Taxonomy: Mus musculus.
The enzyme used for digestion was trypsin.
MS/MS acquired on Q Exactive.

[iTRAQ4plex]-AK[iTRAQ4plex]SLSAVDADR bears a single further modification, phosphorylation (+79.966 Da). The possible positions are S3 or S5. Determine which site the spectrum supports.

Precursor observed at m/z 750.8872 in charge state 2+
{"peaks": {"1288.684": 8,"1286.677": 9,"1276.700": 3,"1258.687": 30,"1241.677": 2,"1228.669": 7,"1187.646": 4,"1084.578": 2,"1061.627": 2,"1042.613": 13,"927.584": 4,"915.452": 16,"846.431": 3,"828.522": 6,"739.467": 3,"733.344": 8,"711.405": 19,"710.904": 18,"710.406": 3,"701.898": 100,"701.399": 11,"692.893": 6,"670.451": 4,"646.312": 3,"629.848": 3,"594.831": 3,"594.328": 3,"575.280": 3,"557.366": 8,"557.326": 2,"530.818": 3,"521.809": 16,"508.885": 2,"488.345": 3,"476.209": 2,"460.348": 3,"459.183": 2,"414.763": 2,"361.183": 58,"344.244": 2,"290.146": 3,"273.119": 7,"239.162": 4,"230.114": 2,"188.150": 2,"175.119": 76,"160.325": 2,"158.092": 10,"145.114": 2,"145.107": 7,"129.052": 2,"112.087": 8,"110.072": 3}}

Localized to S3: [iTRAQ4plex]-AK[iTRAQ4plex]S[Phospho]LSAVDADR. Compatible with y7 at 733.344 and y8 at 846.431: S3. Not compatible: S5.

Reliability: 99%
Fragment annotation:
- R-NH3 immonium, 112.087
- y1-NH3, 158.092
- y1, 175.119
- a1, 188.150
- y2-NH3, 273.119
- y2, 290.146
- y3, 361.183
- b6-H3PO4++, 414.763
- y4-NH3, 459.183
- a2, 460.348
- y4, 476.209
- b2, 488.345
- b8-H3PO4++, 521.809
- b9-H3PO4++, 557.326
- b3-H3PO4, 557.366
- y5, 575.280
- y10-H3PO4++, 594.328
- y10-H3PO4++ M+1, 594.831
- y6, 646.312
- b4-H3PO4, 670.451
- p-H3PO4++, 701.898
- y7, 733.344
- b6-H3PO4, 828.522
- y8, 846.431
- y9-H3PO4, 915.452
- b7-H3PO4, 927.584
- b8-H3PO4, 1042.613
- y10-H3PO4, 1187.646
- b10-H3PO4, 1228.669